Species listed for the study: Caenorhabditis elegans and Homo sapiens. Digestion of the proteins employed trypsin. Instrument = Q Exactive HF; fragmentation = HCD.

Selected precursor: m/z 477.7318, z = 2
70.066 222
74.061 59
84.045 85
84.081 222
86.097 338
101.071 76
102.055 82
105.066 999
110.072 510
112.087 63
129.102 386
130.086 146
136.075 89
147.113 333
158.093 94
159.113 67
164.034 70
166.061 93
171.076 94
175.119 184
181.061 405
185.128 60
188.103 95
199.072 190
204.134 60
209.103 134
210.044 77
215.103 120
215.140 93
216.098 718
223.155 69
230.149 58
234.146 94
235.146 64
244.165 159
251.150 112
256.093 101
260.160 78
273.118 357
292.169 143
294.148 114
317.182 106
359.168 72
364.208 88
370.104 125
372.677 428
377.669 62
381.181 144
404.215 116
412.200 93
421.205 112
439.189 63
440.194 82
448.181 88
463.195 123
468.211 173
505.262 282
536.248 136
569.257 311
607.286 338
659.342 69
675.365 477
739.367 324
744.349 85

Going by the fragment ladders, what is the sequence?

Given a precursor m/z of 477.7318 and a charge of 2+, the neutral mass equals 953.449 Da.

Reading from the C-terminal end, the y series starts at water plus a proton (19.018):
y1 147.113: +128.095 = K
y2 294.148: +147.035 = M(+15.99)
y3 381.181: +87.033 = S
y4 468.211: +87.030 = S
y5 569.257: +101.046 = T
y7 739.367: +170.110 = maybe A + V, or G + L/I; order not shown
Beyond the last y ion, up to the whole peptide (MH+): 215.09 = maybe N + T, or Q + S; order not shown

In the b series, reading runs from the N-terminus and begins at a proton (1.007):
b2 216.098: +215.091 = maybe N + T, or Q + S; order not shown
b3 273.118: +57.020 = G

Joining the ladders at b 273.118 and y 569.257: 113.09 = L/I

These singly charged ions give only part of the sequence: <215.091>GLTSSM[+15.9949]K. L = Leu or Ile.

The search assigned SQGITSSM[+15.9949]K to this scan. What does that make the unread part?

Gap 215.091 -> SQ (215.091)
Peptide mass: 953.449 Da (calculated).

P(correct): 99%
Fragment matches: {"Imm-T": 74.061, "Imm-Q-NH3": 84.045, "Imm-K-NH3": 84.081, "Imm-L/I": 86.097, "Imm-Q": 101.071, "y1-H2O": 129.102, "y1-NH3": 130.086, "y1": 147.113, "a2": 188.103, "b2-NH3": 199.072, "b2": 216.098, "y2-CH4SO": 230.149, "b3-NH3": 256.093, "b3": 273.118, "y2": 294.148, "y3-CH4SO": 317.182, "y3": 381.181, "y4-CH4SO": 404.215, "y4": 468.211, "y5-CH4SO": 505.262, "y5": 569.257, "y7-CH4SO": 675.365, "y7": 739.367, "b8-CH4SO": 744.349}